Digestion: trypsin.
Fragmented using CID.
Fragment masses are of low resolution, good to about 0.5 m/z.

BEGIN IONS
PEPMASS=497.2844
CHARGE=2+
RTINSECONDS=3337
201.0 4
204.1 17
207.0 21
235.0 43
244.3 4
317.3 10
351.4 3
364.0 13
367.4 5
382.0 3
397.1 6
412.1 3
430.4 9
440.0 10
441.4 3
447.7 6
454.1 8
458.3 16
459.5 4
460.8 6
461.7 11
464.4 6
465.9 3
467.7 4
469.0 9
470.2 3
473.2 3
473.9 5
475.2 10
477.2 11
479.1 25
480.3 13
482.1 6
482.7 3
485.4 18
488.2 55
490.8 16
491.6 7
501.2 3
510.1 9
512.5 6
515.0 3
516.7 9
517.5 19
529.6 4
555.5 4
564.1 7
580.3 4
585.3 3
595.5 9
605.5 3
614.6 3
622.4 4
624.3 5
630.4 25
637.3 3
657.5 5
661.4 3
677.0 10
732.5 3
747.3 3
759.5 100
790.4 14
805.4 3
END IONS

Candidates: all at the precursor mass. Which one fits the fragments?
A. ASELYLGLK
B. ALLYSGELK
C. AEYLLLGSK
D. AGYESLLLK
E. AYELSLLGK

The answer is E.

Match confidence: confident, 99%
Peak assignments:
mz,ion
204.1,y2
207.0,a2
235.0,b2
317.3,y3
364.0,b3
430.4,y4
461.7,y8(2+)
477.2,b4
488.2,precursor-H2O(2+)
517.5,y5
630.4,y6
759.5,y7
790.4,b7